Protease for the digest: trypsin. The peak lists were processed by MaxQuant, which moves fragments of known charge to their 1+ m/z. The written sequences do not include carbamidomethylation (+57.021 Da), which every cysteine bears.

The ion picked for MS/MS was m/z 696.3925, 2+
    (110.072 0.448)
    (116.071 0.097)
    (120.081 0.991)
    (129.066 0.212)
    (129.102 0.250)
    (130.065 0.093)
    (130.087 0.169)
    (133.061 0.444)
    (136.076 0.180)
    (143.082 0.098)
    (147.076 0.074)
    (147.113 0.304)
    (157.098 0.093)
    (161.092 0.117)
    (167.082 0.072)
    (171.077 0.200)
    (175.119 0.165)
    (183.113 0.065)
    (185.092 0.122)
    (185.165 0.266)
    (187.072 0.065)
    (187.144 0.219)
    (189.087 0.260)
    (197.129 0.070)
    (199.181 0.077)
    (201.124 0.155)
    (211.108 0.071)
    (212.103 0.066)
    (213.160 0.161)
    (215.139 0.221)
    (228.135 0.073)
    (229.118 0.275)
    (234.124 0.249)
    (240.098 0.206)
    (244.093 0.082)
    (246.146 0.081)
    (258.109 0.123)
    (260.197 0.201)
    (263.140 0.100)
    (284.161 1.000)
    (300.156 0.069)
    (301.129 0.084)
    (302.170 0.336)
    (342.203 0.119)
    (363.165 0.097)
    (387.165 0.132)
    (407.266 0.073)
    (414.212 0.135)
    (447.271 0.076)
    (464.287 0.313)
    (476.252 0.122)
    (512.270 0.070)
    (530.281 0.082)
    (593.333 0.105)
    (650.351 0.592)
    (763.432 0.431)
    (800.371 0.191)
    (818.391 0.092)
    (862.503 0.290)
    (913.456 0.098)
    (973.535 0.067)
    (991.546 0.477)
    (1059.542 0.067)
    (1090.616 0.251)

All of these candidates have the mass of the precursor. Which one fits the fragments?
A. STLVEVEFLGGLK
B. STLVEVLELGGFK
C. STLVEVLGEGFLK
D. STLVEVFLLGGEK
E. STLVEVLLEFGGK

Choose C, STLVEVLGEGFLK.

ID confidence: near certain, 99%
Annotation: 120.081 imm. F | 129.102 y1-H2O | 130.087 y1-NH3 | 147.113 y1 | 161.092 a2 | 171.077 b2-H2O | 185.165 internal LV-CO | 187.072 internal GE | 187.144 internal TL-CO | 189.087 b2 | 197.129 internal TL-H2O | 201.124 internal VE-CO | 211.108 internal VE-H2O | 213.160 internal LV | 215.139 internal TL | 229.118 internal VE | 244.093 internal GEG | 260.197 y2 | 284.161 b3-H2O | 300.156 internal LGE | 302.170 b3 | 342.203 internal LVE | 407.266 y3 | 464.287 y4 | 512.270 b5-H2O | 530.281 b5 | 593.333 y5 | 650.351 y6 | 763.432 y7 | 862.503 y8 | 973.535 y9-H2O | 991.546 y9 | 1090.616 y10